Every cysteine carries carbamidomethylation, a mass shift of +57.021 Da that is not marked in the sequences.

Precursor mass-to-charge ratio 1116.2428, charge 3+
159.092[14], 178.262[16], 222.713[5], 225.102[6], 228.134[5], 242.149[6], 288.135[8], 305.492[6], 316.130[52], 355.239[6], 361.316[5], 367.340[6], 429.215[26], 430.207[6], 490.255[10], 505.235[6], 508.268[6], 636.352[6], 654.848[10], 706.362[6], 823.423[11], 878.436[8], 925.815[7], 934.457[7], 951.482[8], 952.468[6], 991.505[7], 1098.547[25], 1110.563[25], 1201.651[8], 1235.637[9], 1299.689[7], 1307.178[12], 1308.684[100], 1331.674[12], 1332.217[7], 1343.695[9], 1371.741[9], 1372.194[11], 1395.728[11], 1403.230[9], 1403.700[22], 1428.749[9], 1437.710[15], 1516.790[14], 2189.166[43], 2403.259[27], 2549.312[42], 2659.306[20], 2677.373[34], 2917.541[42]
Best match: WELLQQM[Oxidation]NVGTRPINLEPIFQGYIDS[Formyl]LK 0.40 / anything else 0.60
Interpreted peaks: imm W 159.09, IN internal 228.13, LQ internal 242.15, a2 288.14, b2 316.13, b3 429.22, y4 490.26, y11^2 654.85, PIFQGY internal 706.36, y7 823.42, y8-NH3 934.46, y8 951.48, y9 1098.55, prec-NH3^3 1110.56, y21^2 1201.65, y11 1308.68, y24^2 1403.23, y19 2189.17, y22 2549.31, y23 2677.37

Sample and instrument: organism=Mus musculus. The proteins had been digested by trypsin. The mass spectrometer was Orbitrap Fusion Lumos. These are deconvoluted peaks, so an ion of higher charge, the precursor included, can appear at its 1+ m/z.